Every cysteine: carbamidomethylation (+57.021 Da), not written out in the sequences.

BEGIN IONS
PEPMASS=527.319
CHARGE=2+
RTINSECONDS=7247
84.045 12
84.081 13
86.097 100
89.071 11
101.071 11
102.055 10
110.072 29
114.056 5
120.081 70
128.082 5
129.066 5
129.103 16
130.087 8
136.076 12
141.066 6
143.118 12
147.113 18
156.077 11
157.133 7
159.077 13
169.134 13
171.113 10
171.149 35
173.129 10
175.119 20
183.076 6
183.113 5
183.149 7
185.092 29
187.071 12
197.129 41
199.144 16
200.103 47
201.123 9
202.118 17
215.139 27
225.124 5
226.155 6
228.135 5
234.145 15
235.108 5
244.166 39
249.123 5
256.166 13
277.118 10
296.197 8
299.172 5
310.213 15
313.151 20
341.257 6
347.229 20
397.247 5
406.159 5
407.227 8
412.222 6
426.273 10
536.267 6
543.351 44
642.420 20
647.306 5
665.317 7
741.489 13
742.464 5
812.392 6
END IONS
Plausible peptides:
1. [Acetyl]-AAQVVPVLSK	confident, 99%
Modified residues: acetylation on the N-terminus
Share of listed intensity explained: 40%
Backbone bonds with an ion: 8 of 9
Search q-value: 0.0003
Source protein: Dolichyl-diphosphooligosaccharide--protein glycosyltransferase subunit dad-1 (dad-1, P52872)
Measured neutral mass: 1052.623 Da
Residues the ladder does not order: P6-V7
Identified fragments: 86.097 immonium L/I | 543.351 y5+ | 185.092 b2+ | 313.151 b3+ | 642.420 y6+ | 347.229 y3+ | 147.113 y1+ | 129.103 y1-H2O+ | 310.213 PVL internal | 234.145 y2+ | 741.489 y7+ | 84.081 immonium K-NH3 | 84.045 immonium Q-NH3 | 101.071 immonium Q | 426.273 y8-H2O++ | 130.087 y1-NH3+ | 296.197 VVP internal | 412.222 b4+ | 114.056 b1+ | 397.247 PVLS internal | 299.172 AQV internal

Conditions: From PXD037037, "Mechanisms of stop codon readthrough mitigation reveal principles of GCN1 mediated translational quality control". Species listed for the study: Caenorhabditis elegans and Homo sapiens. The peptides result from digestion with trypsin. Spectra from Q Exactive HF, fragmentation method HCD.